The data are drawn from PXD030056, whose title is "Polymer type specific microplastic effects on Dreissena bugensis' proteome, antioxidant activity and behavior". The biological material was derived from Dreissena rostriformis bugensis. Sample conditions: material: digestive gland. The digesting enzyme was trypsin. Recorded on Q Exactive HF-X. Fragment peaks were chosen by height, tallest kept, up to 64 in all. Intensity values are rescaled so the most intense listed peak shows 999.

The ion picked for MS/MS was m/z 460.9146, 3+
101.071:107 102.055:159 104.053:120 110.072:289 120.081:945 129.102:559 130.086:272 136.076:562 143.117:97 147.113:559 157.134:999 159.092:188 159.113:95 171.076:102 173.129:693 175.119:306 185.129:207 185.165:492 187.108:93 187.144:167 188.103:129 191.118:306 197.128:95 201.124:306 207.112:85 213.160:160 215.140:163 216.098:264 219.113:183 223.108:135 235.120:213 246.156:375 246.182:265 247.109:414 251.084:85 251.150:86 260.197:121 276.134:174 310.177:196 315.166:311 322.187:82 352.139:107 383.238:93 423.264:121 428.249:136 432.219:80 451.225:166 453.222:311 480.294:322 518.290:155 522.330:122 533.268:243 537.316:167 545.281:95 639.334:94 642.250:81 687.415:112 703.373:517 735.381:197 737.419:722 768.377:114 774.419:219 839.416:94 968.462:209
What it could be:
- VLTVENMNPHVK, probability 99%
PTMs: none; Monoisotopic mass: 1379.7231 Da; Precursor mass error: -0.8 ppm; Share of listed intensity explained: 24%; Cleavages seen: 7 of 11; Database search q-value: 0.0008; Order not shown by the fragments: V1-L2, T3-V4, N6-N8
Peak assignments: 102.06 is immonium E, 104.05 is immonium M, 110.07 is immonium H, 129.10 is y1-18, 130.09 is y1-17, 147.11 is y1, 185.17 is a2, 213.16 is b2, 246.18 is y2, 383.24 is y3, 480.29 is y4, 639.33 is b6-17, 839.42 is y7, 968.46 is y8